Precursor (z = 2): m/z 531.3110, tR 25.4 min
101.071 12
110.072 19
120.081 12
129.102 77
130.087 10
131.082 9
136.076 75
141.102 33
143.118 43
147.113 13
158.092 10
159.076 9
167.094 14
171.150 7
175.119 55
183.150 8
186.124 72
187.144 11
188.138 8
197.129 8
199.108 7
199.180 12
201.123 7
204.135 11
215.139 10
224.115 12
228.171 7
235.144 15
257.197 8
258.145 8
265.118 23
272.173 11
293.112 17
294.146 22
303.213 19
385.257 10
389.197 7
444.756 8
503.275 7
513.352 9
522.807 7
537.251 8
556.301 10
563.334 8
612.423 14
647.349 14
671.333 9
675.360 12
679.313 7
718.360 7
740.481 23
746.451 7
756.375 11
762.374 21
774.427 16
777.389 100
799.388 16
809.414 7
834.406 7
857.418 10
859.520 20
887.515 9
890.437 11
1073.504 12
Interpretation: [+57.0215]-TYQVKPIR
Match confidence: 75%
Peak identities: 101.071 is immonium Q, 131.082 is a1, 136.076 is immonium Y, 158.092 is y1-NH3, 159.076 is b1, 175.119 is y1, 294.146 is a2, 385.257 is y3, 513.352 is y4, 612.423 is y5, 740.481 is y6, 774.427 is b6, 887.515 is b7

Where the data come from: The biological source of the sample is Equus caballus. Embryo samples concentrated on 10K Amicon filters, short SDS-PAGE, in-gel reduction, alkylation, LysC and trypsin digestion; nano-LC on a 50 cm C18 EasySpray column coupled to a Q Exactive HF-X, data-dependent acquisition, MaxQuant analysis. Recorded for this sample: material: embryo (conceptus). Proteins were subjected to digestion with trypsin. Fragmentation used: HCD.